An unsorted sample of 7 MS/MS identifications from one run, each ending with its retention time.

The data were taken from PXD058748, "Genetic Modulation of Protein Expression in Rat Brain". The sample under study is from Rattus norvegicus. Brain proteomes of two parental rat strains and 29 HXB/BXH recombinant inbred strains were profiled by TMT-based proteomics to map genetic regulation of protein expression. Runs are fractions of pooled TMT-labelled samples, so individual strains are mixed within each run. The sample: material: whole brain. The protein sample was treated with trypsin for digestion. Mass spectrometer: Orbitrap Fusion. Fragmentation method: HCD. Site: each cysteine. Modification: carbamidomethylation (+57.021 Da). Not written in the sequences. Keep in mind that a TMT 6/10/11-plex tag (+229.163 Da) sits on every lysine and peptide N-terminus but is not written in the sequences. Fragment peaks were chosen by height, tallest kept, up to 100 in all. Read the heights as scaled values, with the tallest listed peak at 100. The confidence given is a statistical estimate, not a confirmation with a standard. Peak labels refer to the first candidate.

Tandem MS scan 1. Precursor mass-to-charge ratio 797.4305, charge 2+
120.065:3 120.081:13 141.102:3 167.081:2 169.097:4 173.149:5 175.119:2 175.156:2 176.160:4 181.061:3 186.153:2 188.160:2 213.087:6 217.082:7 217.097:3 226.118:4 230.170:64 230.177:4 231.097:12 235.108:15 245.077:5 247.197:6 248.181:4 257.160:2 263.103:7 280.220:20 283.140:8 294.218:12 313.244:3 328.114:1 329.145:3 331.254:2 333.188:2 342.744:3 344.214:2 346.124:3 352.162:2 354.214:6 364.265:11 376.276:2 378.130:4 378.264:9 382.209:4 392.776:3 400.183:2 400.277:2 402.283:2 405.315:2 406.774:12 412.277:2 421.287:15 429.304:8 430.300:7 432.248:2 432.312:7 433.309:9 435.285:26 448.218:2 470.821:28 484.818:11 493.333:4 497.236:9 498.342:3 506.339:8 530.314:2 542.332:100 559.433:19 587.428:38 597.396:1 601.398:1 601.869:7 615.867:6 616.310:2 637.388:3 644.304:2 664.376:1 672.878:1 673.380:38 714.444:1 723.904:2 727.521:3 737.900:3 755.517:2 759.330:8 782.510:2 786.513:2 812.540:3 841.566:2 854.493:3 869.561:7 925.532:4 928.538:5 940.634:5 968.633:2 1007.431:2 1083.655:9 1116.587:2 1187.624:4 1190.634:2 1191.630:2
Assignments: 542.332 (b7++); 230.170 (cleaved tag); 673.380 (b9++); 587.428 (b1); 435.285 (b5++); 559.433 (a1); 235.108 (internal-DF-CO); 120.081 (imm(F)); 231.097 (y2-H2O); 484.818 (b6++); 497.236 (internal-PAGGVD); 1083.655 (b7); 283.140 (internal-PAGG); 217.082 (internal-DE-CO); 869.561 (b5); 263.103 (internal-DF); 615.867 (b8++); 245.077 (internal-DE); 940.634 (a6); 382.209 (internal-PAGGV); 226.118 (internal-PAG); 378.130 (internal-DFD); 169.097 (internal-PA); 141.102 (internal-PA-CO); 346.124 (y3-H2O); 120.065 (y1); 812.540 (b4); 329.145 (internal-GGVD); 737.900 (b10++); 727.521 (a3); 755.517 (b3); 968.633 (b6); 841.566 (a5); 1007.431 (y10); 664.376 (b9-H2O++)
Candidates:
1. KPAGGVDFDET - 99%
Elution time: 28.0 minutes

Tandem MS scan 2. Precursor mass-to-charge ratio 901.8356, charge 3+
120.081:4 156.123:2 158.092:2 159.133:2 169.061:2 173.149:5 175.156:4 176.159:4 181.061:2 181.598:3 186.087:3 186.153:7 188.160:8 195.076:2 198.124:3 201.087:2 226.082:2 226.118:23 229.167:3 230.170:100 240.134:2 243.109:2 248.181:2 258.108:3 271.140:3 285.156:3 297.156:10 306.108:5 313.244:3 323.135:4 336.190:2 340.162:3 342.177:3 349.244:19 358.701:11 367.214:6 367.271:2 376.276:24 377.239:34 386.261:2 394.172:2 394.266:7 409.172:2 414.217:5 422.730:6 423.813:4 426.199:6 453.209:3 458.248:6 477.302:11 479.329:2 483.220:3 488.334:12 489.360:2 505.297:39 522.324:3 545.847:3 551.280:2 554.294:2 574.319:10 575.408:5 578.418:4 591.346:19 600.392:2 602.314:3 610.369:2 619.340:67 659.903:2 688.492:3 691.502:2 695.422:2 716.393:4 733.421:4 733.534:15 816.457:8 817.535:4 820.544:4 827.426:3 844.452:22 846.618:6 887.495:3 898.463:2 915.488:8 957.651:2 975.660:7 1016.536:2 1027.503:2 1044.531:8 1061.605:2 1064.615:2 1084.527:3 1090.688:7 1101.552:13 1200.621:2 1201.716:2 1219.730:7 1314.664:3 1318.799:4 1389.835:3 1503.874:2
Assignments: 230.170 (cleaved tag); 619.340 (b3); 505.297 (b2); 377.239 (b1); 376.276 (y1); 226.118 (internal-PQ); 844.452 (b5); 349.244 (a1); 591.346 (a3); 733.534 (y2); 1101.552 (b8); 488.334 (y4++); 477.302 (a2); 297.156 (internal-PQA); 915.488 (b6); 1044.531 (b7); 816.457 (a5); 1219.730 (y6); 975.660 (y4); 1090.688 (y5); 426.199 (internal-PQAE); 846.618 (y3); 716.393 (b4); 423.813 (y3++); 120.081 (imm(F)); 1318.799 (y7); 545.847 (y5++); 258.108 (internal-AEG); 602.314 (b3-NH3); 198.124 (internal-PQ-CO); 887.495 (a6); 342.177 (internal-GVNA); 827.426 (b5-NH3); 483.220 (internal-PQAEG); 340.162 (internal-QNP); 1314.664 (b10); 285.156 (internal-VNA); 186.087 (internal-NA); 1084.527 (b8-NH3); 271.140 (internal-GVN); 1389.835 (y8); 1503.874 (y9); 1016.536 (a7); 201.087 (internal-AE); 158.092 (internal-NA-CO); 659.903 (y7++); 600.392 (internal-EIK); 367.271 (y2++); 898.463 (b6-NH3); 957.651 (y4-H2O); 1201.716 (y6-H2O); 479.329 (y4-H2O++); 1027.503 (b7-NH3); 695.422 (y8++); 243.109 (internal-QN); 1200.621 (b9); 610.369 (y6++)
Candidates:
1. FQNPQAEGVNAVEDEIKK - 99%
Elution time: 41.2 minutes

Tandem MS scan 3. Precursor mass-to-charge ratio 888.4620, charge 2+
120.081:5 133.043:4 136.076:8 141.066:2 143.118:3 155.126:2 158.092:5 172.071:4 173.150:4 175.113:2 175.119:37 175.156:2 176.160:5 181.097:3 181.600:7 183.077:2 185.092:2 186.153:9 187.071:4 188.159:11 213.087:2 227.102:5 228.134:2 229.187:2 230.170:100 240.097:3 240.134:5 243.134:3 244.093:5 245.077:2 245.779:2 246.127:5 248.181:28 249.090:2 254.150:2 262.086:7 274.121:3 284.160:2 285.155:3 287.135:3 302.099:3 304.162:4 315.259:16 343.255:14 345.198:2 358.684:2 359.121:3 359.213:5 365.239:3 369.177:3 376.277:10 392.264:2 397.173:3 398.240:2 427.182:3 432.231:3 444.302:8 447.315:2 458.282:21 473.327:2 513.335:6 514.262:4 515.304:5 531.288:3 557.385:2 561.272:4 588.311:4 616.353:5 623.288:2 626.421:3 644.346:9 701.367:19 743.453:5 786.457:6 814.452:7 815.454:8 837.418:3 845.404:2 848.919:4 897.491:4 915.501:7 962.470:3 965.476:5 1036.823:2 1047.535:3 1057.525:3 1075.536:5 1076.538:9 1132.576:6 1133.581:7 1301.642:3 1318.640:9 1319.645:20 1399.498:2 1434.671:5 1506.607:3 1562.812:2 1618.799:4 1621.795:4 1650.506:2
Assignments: 230.170 (cleaved tag); 175.119 (y1); 458.282 (b2); 701.367 (b5); 315.259 (a1); 343.255 (b1); 644.346 (b4); 1318.640 (y12); 814.452 (b6); 915.501 (b7); 1133.581 (y10 isotope); 786.457 (a6); 1132.576 (y10); 158.092 (y1-NH3); 1075.536 (b8); 244.093 (internal-GEG); 616.353 (a4); 515.304 (b3); 514.262 (y4-NH3); 588.311 (y5); 304.162 (y2); 897.491 (b7-H2O); 133.043 (imm(C(cam))); 302.099 (internal-DGE); 285.155 (internal-IGN); 287.135 (y2-NH3); 1047.535 (a8); 531.288 (y4); 359.121 (internal-DGEG); 1057.525 (b8-H2O); 962.470 (y8); 398.240 (internal-IGNL)
Candidates:
1. LDGEGITCIGNLER - 99%
Elution time: 42.2 minutes

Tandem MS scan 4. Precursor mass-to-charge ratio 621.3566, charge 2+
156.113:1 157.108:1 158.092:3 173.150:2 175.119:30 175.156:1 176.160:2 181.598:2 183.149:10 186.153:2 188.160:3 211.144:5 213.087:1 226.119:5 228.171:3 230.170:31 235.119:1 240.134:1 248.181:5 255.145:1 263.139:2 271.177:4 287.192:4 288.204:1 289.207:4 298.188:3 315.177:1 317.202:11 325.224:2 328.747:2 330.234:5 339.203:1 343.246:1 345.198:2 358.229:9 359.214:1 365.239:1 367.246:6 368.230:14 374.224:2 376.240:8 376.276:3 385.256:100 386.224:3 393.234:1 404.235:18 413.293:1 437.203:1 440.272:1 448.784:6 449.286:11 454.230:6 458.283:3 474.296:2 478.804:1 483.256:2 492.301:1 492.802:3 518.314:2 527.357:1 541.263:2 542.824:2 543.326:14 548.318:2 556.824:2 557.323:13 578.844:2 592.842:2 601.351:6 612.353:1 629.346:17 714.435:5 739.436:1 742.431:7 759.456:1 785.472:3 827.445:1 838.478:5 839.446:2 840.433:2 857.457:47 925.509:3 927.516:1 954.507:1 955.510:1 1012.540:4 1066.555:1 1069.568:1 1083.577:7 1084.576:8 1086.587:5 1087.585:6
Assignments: 385.256 (y3); 857.457 (b6); 230.170 (cleaved tag); 175.119 (y1); 404.235 (b2); 629.346 (b4); 368.230 (y3-NH3); 317.202 (b1); 183.149 (internal-PL-CO); 376.240 (a2); 742.431 (b5); 454.230 (internal-PQLD); 367.246 (y3-H2O); 601.351 (a4); 714.435 (a5); 838.478 (y7); 211.144 (internal-PL); 226.119 (internal-PQ); 271.177 (y2-NH3); 289.207 (a1); 158.092 (y1-NH3); 386.224 (b2-H2O); 925.509 (y8); 840.433 (b6-NH3); 839.446 (b6-H2O); 483.256 (y4-NH3); 339.203 (internal-PQL); 288.204 (y2); 213.087 (internal-DP); 612.353 (prec-H2O++); 955.510 (b7 isotope); 157.108 (y1-H2O); 954.507 (b7)
Candidates:
1. SSPQLDPLR - 99%
Elution time: 26.4 minutes

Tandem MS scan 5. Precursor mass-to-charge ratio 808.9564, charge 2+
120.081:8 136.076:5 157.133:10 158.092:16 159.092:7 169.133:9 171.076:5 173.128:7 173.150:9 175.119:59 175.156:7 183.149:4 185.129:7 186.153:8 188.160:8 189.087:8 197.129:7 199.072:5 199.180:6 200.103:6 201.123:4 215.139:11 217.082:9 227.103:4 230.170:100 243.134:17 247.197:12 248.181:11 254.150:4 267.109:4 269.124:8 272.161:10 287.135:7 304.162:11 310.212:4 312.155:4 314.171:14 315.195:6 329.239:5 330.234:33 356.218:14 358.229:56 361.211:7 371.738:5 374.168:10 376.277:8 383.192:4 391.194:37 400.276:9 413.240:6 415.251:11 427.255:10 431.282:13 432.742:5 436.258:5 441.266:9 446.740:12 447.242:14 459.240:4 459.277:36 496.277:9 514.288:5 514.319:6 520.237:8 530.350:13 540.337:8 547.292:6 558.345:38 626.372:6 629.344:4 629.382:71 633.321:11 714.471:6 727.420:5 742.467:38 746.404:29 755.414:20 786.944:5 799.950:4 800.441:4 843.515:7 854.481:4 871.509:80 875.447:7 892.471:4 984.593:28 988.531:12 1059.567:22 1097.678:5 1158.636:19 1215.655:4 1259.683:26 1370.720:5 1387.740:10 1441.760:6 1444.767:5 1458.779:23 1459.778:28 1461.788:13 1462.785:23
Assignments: 230.170 (cleaved tag); 871.509 (b6); 629.382 (b4); 175.119 (y1); 358.229 (b1); 558.345 (b3); 742.467 (b5); 391.194 (y3); 459.277 (b2); 330.234 (a1); 746.404 (y6); 984.593 (b7); 1259.683 (y11); 1059.567 (y9); 1158.636 (y10); 243.134 (internal-LE); 158.092 (y1-NH3); 314.171 (internal-ALE); 356.218 (internal-LEL); 530.350 (a3); 431.282 (a2); 988.531 (y8); 633.321 (y5); 304.162 (y2); 215.139 (internal-LE-CO); 272.161 (internal-TVA); 157.133 (internal-AL-CO); 374.168 (y3-NH3); 427.255 (internal-ALEL); 441.266 (b2-H2O); 217.082 (internal-ES); 540.337 (b3-H2O); 520.237 (y4); 189.087 (internal-ES-CO); 875.447 (y7); 173.128 (internal-TV-CO); 843.515 (a6); 287.135 (y2-NH3); 185.129 (internal-AL); 413.240 (internal-VALE); 714.471 (a5); 199.072 (internal-ES-H2O); 1097.678 (b8); 201.123 (internal-TV); 254.150 (internal-TVA-H2O); 799.950 (prec-H2O++); 800.441 (prec-NH3++); 854.481 (b6-NH3)
Candidates:
1. QTVALELLESER - 99%
Elution time: 45.4 minutes

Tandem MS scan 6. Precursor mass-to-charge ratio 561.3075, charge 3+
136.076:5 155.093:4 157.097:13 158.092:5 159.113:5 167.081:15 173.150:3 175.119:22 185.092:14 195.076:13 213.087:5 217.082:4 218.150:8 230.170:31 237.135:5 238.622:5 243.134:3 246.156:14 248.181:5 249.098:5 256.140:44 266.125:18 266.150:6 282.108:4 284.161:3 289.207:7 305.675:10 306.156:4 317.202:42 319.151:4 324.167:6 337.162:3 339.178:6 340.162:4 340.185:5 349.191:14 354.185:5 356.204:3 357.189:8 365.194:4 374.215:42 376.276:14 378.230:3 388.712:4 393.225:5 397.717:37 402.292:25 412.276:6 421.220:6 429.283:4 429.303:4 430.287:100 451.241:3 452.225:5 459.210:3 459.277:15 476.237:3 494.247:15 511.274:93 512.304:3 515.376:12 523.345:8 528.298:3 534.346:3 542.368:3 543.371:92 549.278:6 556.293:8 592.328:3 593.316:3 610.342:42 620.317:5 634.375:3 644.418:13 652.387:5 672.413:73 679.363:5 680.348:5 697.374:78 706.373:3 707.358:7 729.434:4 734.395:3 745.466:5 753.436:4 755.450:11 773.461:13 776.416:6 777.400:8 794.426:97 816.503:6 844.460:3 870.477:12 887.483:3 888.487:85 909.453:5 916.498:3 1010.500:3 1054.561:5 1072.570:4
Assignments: 430.287 (b2); 794.426 (y7); 511.274 (y4); 543.371 (b3); 888.487 (b6); 697.374 (y6); 672.413 (b4); 256.140 (y4++); 610.342 (y5); 317.202 (b1); 374.215 (y3); 397.717 (y7++); 230.170 (cleaved tag); 402.292 (a2); 175.119 (y1); 266.125 (internal-HQ); 494.247 (y4-NH3); 167.081 (internal-PS-H2O); 185.092 (internal-PS); 349.191 (y6++); 246.156 (y2); 157.097 (internal-PS-CO); 773.461 (b5); 644.418 (a4); 870.477 (b6-H2O); 515.376 (a3); 755.450 (b5-H2O); 305.675 (y5++); 357.189 (y3-NH3); 777.400 (y7-NH3); 289.207 (a1); 776.416 (y7-H2O); 266.150 (internal-PSV-H2O); 412.276 (b2-H2O); 421.220 (internal-PSVH); 549.278 (internal-PSVHQ); 324.167 (internal-SVH); 679.363 (y6-H2O); 158.092 (y1-NH3); 909.453 (y8); 213.087 (internal-DP); 680.348 (y6-NH3); 340.185 (y6-H2O++); 237.135 (internal-VH); 1054.561 (b8-H2O); 452.225 (internal-SVHQ); 745.466 (a5); 620.317 (internal-PSVHQA); 1072.570 (b8); 306.156 (internal-SVH-H2O); 365.194 (internal-VHQ); 217.082 (internal-TD); 388.712 (y7-H2O++); 356.204 (y3-H2O); 243.134 (internal-LE); 1010.500 (y9); 337.162 (internal-HQA); 593.316 (y5-NH3); 284.161 (internal-PSV); 459.210 (internal-LETD)
Candidates:
1. SILETDPSVHQAR - 99%
Elution time: 22.0 minutes

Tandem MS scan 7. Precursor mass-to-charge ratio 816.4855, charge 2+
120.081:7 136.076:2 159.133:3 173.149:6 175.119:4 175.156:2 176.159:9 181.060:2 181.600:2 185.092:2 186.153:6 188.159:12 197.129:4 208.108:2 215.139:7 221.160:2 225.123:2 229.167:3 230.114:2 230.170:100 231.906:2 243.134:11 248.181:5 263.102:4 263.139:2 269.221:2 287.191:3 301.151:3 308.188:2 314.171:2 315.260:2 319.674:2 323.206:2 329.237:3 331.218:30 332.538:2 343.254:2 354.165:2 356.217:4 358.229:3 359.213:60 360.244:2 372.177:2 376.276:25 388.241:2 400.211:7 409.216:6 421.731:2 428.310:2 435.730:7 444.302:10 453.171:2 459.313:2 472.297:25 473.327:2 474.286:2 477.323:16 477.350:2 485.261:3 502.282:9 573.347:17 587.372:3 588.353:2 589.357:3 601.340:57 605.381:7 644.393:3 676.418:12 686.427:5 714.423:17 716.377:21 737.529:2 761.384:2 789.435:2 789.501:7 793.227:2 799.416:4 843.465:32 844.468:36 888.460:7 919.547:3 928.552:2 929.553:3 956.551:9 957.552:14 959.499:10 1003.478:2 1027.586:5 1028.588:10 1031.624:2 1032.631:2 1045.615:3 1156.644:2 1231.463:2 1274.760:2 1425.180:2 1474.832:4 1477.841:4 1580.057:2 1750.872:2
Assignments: 230.170 (cleaved tag); 359.213 (b1); 601.340 (b3); 843.465 (b5); 331.218 (a1); 472.297 (b2); 376.276 (y1); 573.347 (a3); 714.423 (b4); 477.323 (y2); 676.418 (y4); 243.134 (internal-LE); 444.302 (a2); 956.551 (b6); 605.381 (y3); 789.501 (y5); 215.139 (internal-LE-CO); 686.427 (a4); 1027.586 (b7); 356.217 (internal-LEL); 485.261 (internal-LELE); 587.372 (y3-H2O); 301.151 (internal-AQT); 314.171 (internal-ELA); 1032.631 (y7 isotope); 928.552 (a6); 354.165 (internal-ELE-H2O); 372.177 (internal-ELE); 588.353 (y3-NH3); 225.123 (internal-LE-H2O); 1031.624 (y7); 459.313 (y2-H2O); 230.114 (internal-QT)
Candidates:
1. ELELELAQTK - 99%
Elution time: 40.9 minutes